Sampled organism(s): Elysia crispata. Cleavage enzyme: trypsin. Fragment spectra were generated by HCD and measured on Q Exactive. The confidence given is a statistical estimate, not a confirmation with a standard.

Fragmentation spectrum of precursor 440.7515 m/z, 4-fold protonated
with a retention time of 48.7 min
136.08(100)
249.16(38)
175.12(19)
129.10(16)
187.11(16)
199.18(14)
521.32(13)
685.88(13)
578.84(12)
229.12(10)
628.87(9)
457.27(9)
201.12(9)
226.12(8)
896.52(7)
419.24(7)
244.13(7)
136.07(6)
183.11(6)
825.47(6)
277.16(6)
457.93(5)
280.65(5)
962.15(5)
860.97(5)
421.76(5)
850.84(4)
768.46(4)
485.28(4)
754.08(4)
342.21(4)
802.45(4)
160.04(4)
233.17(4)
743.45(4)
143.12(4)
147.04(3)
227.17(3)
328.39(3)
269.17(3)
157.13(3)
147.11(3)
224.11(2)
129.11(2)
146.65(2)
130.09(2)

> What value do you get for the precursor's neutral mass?
Neutral mass = 4 × (m/z − 1.00728) = 1758.977 Da.

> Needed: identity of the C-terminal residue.
R, arginine.

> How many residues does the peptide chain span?
Number of residues: 15.

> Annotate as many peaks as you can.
{"y1 +R": 175.12, "y3 +PF": 419.24, "y7++": 421.76, "y8++ +A": 457.27, "y9++ +K": 521.32, "y10++ +D": 578.84, "y12++ +DV": 685.88, "b2 +YI": 277.16, "y6-NH3": 768.46, "y7-NH3": 825.47, "y8-NH3": 896.52, "a2": 249.16, "internal-ID-CO": 201.12, "internal-AGP": 226.12, "internal-ID": 229.12, "internal-DK": 244.13, "imm(Y)": 136.08}

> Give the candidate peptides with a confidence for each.
  YIIDVDKAGPLRPFR: 99%

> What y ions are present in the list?
y1, y3, y7, y8, y9, y10 and y12.

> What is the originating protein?
Uncharacterized protein (RRG08_036876, A0AAE1AZJ1), residues 883 to 897.

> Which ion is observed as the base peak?
mz=136.08; ion=imm(Y); description=the immonium ion of tyrosine